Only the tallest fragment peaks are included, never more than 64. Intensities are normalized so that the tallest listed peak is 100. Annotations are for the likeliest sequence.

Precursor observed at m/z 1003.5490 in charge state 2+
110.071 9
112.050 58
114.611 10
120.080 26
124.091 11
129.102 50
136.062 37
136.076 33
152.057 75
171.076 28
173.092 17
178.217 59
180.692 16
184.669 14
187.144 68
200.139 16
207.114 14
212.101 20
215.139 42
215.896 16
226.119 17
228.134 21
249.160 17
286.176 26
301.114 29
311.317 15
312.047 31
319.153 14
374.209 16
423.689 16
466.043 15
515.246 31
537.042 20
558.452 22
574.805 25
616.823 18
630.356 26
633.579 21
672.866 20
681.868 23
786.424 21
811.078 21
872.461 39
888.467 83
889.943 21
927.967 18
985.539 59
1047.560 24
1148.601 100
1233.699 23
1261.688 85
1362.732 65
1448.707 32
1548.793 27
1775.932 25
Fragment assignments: 1148.601 -> b10, 1261.688 -> b11, 888.467 -> b16^2, 187.144 -> a2, 1362.732 -> b12, 985.539 -> b9, 215.139 -> b2, 872.461 -> b8, 136.076 -> Imm-Y, 301.114 -> internal-ADN, 1548.793 -> b14, 286.176 -> b3, 574.805 -> b10^2, 1775.932 -> b16, 1233.699 -> a11, 681.868 -> b12^2, 228.134 -> internal-NL, 672.866 -> b12-H2O^2, 173.092 -> internal-AT, 200.139 -> internal-NL-CO
Possible peptides:
1. TIATSQNRIYLTADNLVL | 0.99
Elemental formula: C88H148N24O29; Precursor mass error: -0.5 ppm; Cleavages seen: 9 of 17; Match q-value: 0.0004; Protein's organism: Homo sapiens

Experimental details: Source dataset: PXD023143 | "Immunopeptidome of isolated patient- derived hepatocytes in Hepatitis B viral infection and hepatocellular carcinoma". Biological source: Homo sapiens. Experimental condition: extract: HLA-I bound peptides (immunoprecipitation). Protease treatment was omitted before the peptides were measured. Mass spectrometer Orbitrap Fusion Lumos, fragmentation HCD.